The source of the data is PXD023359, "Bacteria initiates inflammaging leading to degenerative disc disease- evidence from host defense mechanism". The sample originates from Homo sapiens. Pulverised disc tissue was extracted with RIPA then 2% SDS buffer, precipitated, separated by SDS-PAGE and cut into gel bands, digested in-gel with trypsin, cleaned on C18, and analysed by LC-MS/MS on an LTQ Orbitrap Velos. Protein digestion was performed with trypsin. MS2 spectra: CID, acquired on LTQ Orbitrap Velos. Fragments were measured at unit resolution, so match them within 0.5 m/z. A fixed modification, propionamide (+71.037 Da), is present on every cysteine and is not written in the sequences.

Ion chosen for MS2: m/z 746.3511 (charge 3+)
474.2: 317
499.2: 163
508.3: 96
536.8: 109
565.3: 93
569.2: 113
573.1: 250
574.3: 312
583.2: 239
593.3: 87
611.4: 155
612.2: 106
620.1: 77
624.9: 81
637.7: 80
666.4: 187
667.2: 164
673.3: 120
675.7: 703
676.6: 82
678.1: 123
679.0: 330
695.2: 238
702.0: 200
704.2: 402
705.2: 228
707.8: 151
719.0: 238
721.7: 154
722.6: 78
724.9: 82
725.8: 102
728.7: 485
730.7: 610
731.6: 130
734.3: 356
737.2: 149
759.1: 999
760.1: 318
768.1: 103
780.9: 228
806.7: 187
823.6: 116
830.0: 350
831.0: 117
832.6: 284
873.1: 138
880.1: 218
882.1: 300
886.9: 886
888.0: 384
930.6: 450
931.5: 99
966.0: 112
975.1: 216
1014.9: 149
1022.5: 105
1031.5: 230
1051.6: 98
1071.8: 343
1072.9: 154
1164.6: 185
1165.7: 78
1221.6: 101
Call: DSCTM[Oxidation]RPSSLGQGAGEVWLR, 99%
Calculated monoisotopic mass: 2236.0365 Da
Mass error: -2.2 ppm
Matched intensity: 54%
Bonds covered: 15 of 19
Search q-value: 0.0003
Source protein: Fibroblast growth factor-binding protein 2 (FGFBP2, Q9BYJ0)
Protein positions: 41-60
Protein's organism: Homo sapiens
Neutral mass: 2236.031 Da
Ions assigned: 474.2: y3+ | 508.3: y9++ | 536.8: y10++ | 573.1: y4+ | 583.2: b10++ | 593.3: y11++ | 611.4: b11++ | 624.9: b5+ | 675.7: b12++ | 679.0: y18+++ | 702.0: y5+ | 704.2: b13++ | 728.7: y14++ | 730.7: b14-H2O++ | 759.1: y6+ | 760.1: y6+ 13C | 768.1: b15++ | 780.9: b6+ | 806.7: y15++ | 830.0: y7+ | 831.0: y7+ 13C | 832.6: b16++ | 880.1: y16++ | 882.1: b17++ | 930.6: y17++ | 975.1: b18++